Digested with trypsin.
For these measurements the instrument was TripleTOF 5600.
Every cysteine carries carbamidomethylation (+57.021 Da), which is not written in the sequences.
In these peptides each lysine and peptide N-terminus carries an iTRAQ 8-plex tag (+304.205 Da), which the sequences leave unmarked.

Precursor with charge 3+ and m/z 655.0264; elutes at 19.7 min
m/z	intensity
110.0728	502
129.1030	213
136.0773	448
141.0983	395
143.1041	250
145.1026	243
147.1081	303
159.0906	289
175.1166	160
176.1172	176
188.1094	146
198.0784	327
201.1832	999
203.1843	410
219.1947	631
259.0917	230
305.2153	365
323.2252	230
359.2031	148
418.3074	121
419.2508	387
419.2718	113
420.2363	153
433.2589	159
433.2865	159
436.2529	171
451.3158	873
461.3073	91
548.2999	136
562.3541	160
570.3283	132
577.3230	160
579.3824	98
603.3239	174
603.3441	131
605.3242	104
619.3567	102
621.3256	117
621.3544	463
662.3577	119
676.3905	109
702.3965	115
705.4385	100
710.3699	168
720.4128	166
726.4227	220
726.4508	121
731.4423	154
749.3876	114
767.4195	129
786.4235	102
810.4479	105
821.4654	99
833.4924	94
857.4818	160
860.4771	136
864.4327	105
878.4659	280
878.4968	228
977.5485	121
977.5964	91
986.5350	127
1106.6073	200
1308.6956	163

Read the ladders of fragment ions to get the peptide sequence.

The precursor at m/z 655.0264, charge 3+, has a neutral mass of 1962.057 Da.

y ladder (C-terminus first), start = water + proton (19.018):
y1 451.3158: +432.2980 = K(+304.21)
y2 579.3824: +128.0666 = Q
y3 726.4508: +147.0684 = F
y4 857.4818: +131.0310 = M
y5 986.5350: +129.0532 = E
Last y ion to whole peptide (MH+): 976.53 = unidentified residues

In the b series, reading runs from the N-terminus and begins at a proton (1.007):
b1 419.2508: +418.2435 = N with the terminal +304.21
b3 621.3544: +202.1036 = tentatively T + T
b4 720.4128: +99.0584 = V
b5 821.4654: +101.0526 = T
b6 878.4968: +57.0314 = G
b7 977.5485: +99.0517 = V
b8 1106.6073: +129.0588 = E

Result: N<gap 202.1036>VTGVEMFQK, incomplete where a mass is shown.

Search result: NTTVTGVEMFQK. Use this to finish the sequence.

202.1036 Da is TT, whose residues add up to 202.095.
The whole peptide comes to 1962.071 Da, against 1962.057 measured.

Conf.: 99%
Ion assignments: 451.3158 is y1, 579.3824 is y2, 726.4508 is y3, 857.4818 is y4, 986.5350 is y5, 419.2508 is b1, 621.3544 is b3, 720.4128 is b4, 821.4654 is b5, 878.4968 is b6, 977.5485 is b7, 1106.6073 is b8, 562.3541 is y2-NH3, 603.3441 is b3-H2O, 702.3965 is b4-H2O, 860.4771 is b6-H2O, 305.2153 is cleaved tag